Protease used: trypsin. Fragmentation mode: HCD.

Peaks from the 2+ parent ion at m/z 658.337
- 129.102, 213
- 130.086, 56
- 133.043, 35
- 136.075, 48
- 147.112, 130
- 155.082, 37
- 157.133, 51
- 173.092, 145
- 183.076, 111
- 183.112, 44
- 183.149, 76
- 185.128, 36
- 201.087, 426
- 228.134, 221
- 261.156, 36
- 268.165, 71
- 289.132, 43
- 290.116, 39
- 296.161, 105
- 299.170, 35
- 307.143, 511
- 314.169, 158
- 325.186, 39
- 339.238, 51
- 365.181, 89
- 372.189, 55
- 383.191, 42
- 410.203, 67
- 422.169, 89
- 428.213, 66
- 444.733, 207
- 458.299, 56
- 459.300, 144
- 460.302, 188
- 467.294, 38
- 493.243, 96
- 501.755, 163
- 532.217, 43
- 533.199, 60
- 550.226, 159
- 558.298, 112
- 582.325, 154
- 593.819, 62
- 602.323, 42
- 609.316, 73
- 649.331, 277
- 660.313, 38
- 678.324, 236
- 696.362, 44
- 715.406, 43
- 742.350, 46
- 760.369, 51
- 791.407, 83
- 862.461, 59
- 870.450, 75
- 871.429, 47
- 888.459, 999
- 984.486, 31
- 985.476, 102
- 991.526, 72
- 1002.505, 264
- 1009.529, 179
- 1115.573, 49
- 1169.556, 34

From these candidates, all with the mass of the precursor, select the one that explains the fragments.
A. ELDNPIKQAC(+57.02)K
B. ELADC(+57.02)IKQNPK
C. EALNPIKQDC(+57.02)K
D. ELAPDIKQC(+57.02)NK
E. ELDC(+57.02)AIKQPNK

Selected: C, EALNPIKQDC(+57.02)K.

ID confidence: 0.99
Fragment ions: 129.102 y1-H2O, 130.086 y1-NH3, 133.043 imm. C(cam), 147.112 y1, 157.133 internal-AL-CO, 173.092 a2, 183.076 b2-H2O, 185.128 internal-AL, 201.087 b2, 228.134 internal-LN, 289.132 y2-H2O, 290.116 y2-NH3, 296.161 b3-H2O, 299.170 internal-ALN, 307.143 y2, 314.169 b3, 325.186 internal-LNP, 339.238 internal-PIK, 372.189 internal-KQD, 410.203 b4-H2O, 422.169 y3, 428.213 b4, 444.733 y7++, 467.294 internal-PIKQ, 493.243 y8-NH3++, 501.755 y8++, 532.217 y4-H2O, 533.199 y4-NH3, 550.226 y4, 558.298 y9++, 582.325 internal-PIKQD, 593.819 y10++, 649.331 prec-H2O++, 660.313 y5-H2O, 678.324 y5, 742.350 internal-PIKQDC(+57.02), 791.407 y6, 870.450 y7-H2O, 871.429 y7-NH3, 888.459 y7, 984.486 y8-H2O, 985.476 y8-NH3, 991.526 b9-H2O, 1002.505 y8, 1009.529 b9, 1169.556 b10